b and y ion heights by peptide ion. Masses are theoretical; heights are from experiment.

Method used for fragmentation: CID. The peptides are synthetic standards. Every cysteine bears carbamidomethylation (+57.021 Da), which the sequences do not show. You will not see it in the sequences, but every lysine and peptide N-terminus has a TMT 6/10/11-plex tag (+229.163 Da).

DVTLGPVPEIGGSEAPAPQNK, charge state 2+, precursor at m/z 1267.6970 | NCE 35
715.430   1.000 (y4)
883.520   1.000 (y6)
1623.854   0.860 (y14)
911.540   0.750 (b7)
1819.975   0.350 (y16)
658.397   0.320 (b4)
1876.997   0.310 (y17)
954.557   0.290 (y7)
1651.874   0.270 (b15)
1137.635   0.260 (b9)
1284.675   0.260 (y11)
545.313   0.200 (b3)
1397.759   0.190 (y12)
1580.837   0.190 (b14)
812.472   0.170 (b6)
1227.653   0.120 (y10)
1250.719   0.120 (b10)
444.266   0.090 (b2)
1170.632   0.080 (y9)
1083.600   0.070 (y8)
490.319   0.050 (y2)
786.467   0.050 (y5)
910.491   0.050 (y16 2+)
1307.741   0.050 (b11)
1364.762   0.050 (b12)
1451.794   0.050 (b13)
939.002   0.040 (y17 2+)
1990.081   0.040 (y18)
376.276   0.030 (y1)
614.330   0.030 (y10 2+)
618.377   0.020 (y3)
995.544   0.020 (y18 2+)
1526.801   0.020 (y13)
1008.593   0.010 (b8)
1722.922   0.010 (y15)

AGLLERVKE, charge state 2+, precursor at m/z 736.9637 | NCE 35
663.437   1.000 (b8 2+)
713.440   0.873 (b5)
760.488   0.479 (y4)
471.313   0.266 (b3)
604.387   0.245 (y3)
584.397   0.234 (b4)
558.353   0.223 (y7 2+)
869.541   0.202 (b6)
1172.720   0.192 (y8)
586.864   0.181 (y8 2+)
505.318   0.160 (y2)
1002.615   0.160 (y6)
301.207   0.149 (b1)
358.229   0.138 (b2)
380.748   0.117 (y4 2+)
968.609   0.117 (b7)
1115.699   0.106 (y7)
889.530   0.085 (y5)
435.274   0.053 (b6 2+)
501.811   0.053 (y6 2+)
445.269   0.021 (y5 2+)
484.808   0.021 (b7 2+)
1325.867   0.011 (b8)

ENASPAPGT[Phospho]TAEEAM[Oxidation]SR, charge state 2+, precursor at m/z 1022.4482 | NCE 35
799.415   1.000 (b6)
631.325   0.640 (b4)
1245.482   0.530 (y11)
910.393   0.510 (y8)
1413.572   0.280 (y13)
544.293   0.230 (b3)
1316.519   0.180 (y12)
609.266   0.160 (y5)
473.256   0.140 (b2)
1148.429   0.130 (y10)
728.378   0.100 (b5)
1435.630   0.100 (b12)
480.223   0.090 (y4)
809.346   0.090 (y7)
359.213   0.080 (b1)
738.309   0.070 (y6)
1564.673   0.070 (b13)
953.489   0.050 (b8)
1500.604   0.040 (y14)
1685.684   0.040 (y16)
1306.588   0.030 (b11)
1571.641   0.030 (y15)
1635.710   0.030 (b14)
1869.777   0.030 (b16)
896.468   0.020 (b7)
1091.407   0.020 (y9)
1134.503   0.020 (b9)
409.186   0.010 (y3)
546.207   0.010 (y9 2+)
658.763   0.010 (y12 2+)

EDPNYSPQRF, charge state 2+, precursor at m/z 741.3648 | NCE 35
1008.490   1.000 (y8)
474.240   0.840 (b2)
658.825   0.160 (b9 2+)
935.431   0.090 (b6)
359.213   0.080 (b1)
848.399   0.050 (b5)
547.299   0.040 (y4)
634.331   0.040 (y5)
1123.517   0.040 (y9)
685.335   0.030 (b4)
797.394   0.020 (y6)
1160.542   0.010 (b8)

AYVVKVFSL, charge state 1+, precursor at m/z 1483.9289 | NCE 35
1019.665   1.000 (b5)
1118.734   0.900 (b6)
1265.802   0.700 (b7)
1352.834   0.390 (b8)
662.407   0.140 (b4)
1183.729   0.130 (y8)
822.529   0.120 (y5)
563.339   0.110 (b3)
921.597   0.100 (y6)
1020.665   0.100 (y7)
464.271   0.050 (b2)

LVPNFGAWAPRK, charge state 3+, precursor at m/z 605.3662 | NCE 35
686.888   1.000 (y10 2+)
736.422   0.360 (y11 2+)
442.323   0.220 (b2)
343.254   0.210 (b1)
928.545   0.110 (b7)
315.218   0.080 (y3 2+)
376.276   0.060 (y1)
653.418   0.050 (b4)
629.430   0.040 (y3)
507.806   0.020 (y7 2+)
581.340   0.020 (y8 2+)
638.362   0.020 (y9 2+)
700.467   0.020 (y4)
719.911   0.020 (b11 2+)
800.487   0.020 (b5)
857.508   0.020 (b6)
886.546   0.020 (y5)
1014.605   0.020 (y7)
1185.662   0.020 (b9)
1372.769   0.020 (y10)
350.737   0.010 (y4 2+)
443.777   0.010 (y5 2+)
479.295   0.010 (y6 2+)
1114.625   0.010 (b8)

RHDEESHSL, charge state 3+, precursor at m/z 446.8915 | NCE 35
560.770   1.000 (b7 2+)
319.682   0.553 (b3 2+)
219.134   0.316 (y2)
604.286   0.290 (b8 2+)
492.241   0.211 (b6 2+)
384.204   0.105 (b4 2+)
386.271   0.105 (b1)
262.169   0.079 (b2 2+)
408.672   0.079 (y7 2+)
701.310   0.079 (y6)
132.102   0.053 (y1)
356.193   0.053 (y3)
572.267   0.053 (y5)
638.357   0.026 (b3)

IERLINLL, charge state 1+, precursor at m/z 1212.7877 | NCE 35
741.482   1.000 (b4)
1081.693   0.800 (b7)
968.609   0.470 (b6)
628.398   0.250 (b3)
870.541   0.200 (y7)
472.297   0.130 (b2)
854.566   0.130 (b5)
343.254   0.030 (b1)
585.397   0.030 (y5)

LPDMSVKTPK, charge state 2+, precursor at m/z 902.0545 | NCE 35
730.931   1.000 (y9 2+)
1460.855   0.550 (y9)
624.891   0.520 (y7 2+)
555.334   0.420 (b3)
1248.775   0.380 (y7)
473.328   0.240 (y2)
343.254   0.220 (b1)
376.276   0.160 (y1)
1229.733   0.140 (b7)
931.634   0.130 (y4)
1330.781   0.120 (b8)
872.475   0.110 (b6)
574.376   0.090 (y3)
773.406   0.080 (b5)
1117.734   0.070 (y6)
559.371   0.060 (y6 2+)
686.374   0.060 (b4)
1030.703   0.050 (y5)
665.894   0.040 (b8 2+)
615.370   0.020 (b7 2+)
714.420   0.020 (b9 2+)
1427.833   0.020 (b9)
515.855   0.010 (y5 2+)

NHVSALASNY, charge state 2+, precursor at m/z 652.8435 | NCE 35
562.307   1.000 (b9 2+)
461.769   0.650 (b7 2+)
851.494   0.470 (b6)
426.250   0.460 (b6 2+)
922.531   0.440 (b7)
505.285   0.280 (b8 2+)
580.340   0.240 (b3)
369.708   0.220 (b5 2+)
738.410   0.210 (b5)
454.193   0.170 (y4)
383.156   0.130 (y3)
1009.563   0.130 (b8)
481.272   0.100 (b2)
667.372   0.100 (b4)
296.124   0.090 (y2)
567.277   0.070 (y5)
725.346   0.070 (y7)
638.314   0.060 (y6)
344.213   0.020 (b1)
824.415   0.020 (y8)
961.474   0.020 (y9)

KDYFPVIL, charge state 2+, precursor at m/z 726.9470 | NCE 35
604.858   1.000 (b6 2+)
661.400   0.780 (b7 2+)
555.323   0.300 (b5 2+)
506.797   0.270 (b4 2+)
1012.587   0.250 (b4)
702.455   0.090 (b2)
441.307   0.050 (y4)
1208.708   0.050 (b6)
865.518   0.040 (b3)
245.186   0.020 (y2)
587.428   0.010 (b1)
588.376   0.010 (y5)

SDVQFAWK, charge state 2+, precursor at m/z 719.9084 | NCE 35
432.229   1.000 (b2)
1007.588   0.660 (y6)
562.355   0.560 (y2)
877.462   0.520 (b6)
659.356   0.490 (b4)
780.461   0.470 (y4)
633.392   0.450 (y3)
806.425   0.400 (b5)
376.276   0.340 (y1)
908.519   0.300 (y5)
531.298   0.270 (b3)
1063.541   0.210 (b7)
1122.615   0.130 (y7)
317.202   0.090 (b1)
561.811   0.020 (y7 2+)

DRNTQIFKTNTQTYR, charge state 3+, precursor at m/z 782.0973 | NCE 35
1085.586   1.000 (b14 2+)
922.497   0.415 (y13 2+)
1000.547   0.415 (y14 2+)
731.433   0.338 (b8 2+)
883.427   0.231 (y7)
750.922   0.215 (y10 2+)
953.531   0.215 (b12 2+)
838.978   0.200 (b10 2+)
865.475   0.200 (y12 2+)
694.380   0.185 (y9 2+)
1004.055   0.185 (b13 2+)
345.197   0.123 (b1)
620.846   0.108 (y8 2+)
814.952   0.092 (y11 2+)
889.502   0.092 (b11 2+)
844.447   0.077 (b5)
338.182   0.062 (y2)
422.727   0.062 (b5 2+)
501.298   0.062 (b2)
957.531   0.062 (b6)
1104.600   0.062 (b7)
1387.753   0.062 (y9)
479.269   0.046 (b6 2+)
567.289   0.046 (y4)
615.341   0.046 (b3)
1240.685   0.046 (y8)
439.230   0.031 (y3)
552.804   0.031 (b7 2+)
716.389   0.031 (b4)
1500.837   0.031 (y10)

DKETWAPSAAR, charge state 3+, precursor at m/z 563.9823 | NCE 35
595.335   1.000 (b6 2+)
758.394   0.870 (y7)
416.252   0.830 (b3 2+)
501.278   0.620 (y5)
722.895   0.540 (b9 2+)
673.375   0.510 (y10 2+)
687.377   0.420 (b8 2+)
466.776   0.400 (b4 2+)
345.197   0.320 (b1)
859.442   0.270 (y8)
572.315   0.260 (y6)
175.119   0.130 (y1)
351.731   0.100 (b2 2+)
1189.662   0.090 (b6)
988.485   0.060 (y9)
404.225   0.050 (y4)
643.861   0.040 (b7 2+)
251.143   0.030 (y5 2+)
932.545   0.030 (b4)
1118.625   0.030 (b5)
317.193   0.020 (y3)
831.498   0.020 (b3)
246.156   0.010 (y2)
559.816   0.010 (b5 2+)
702.455   0.010 (b2)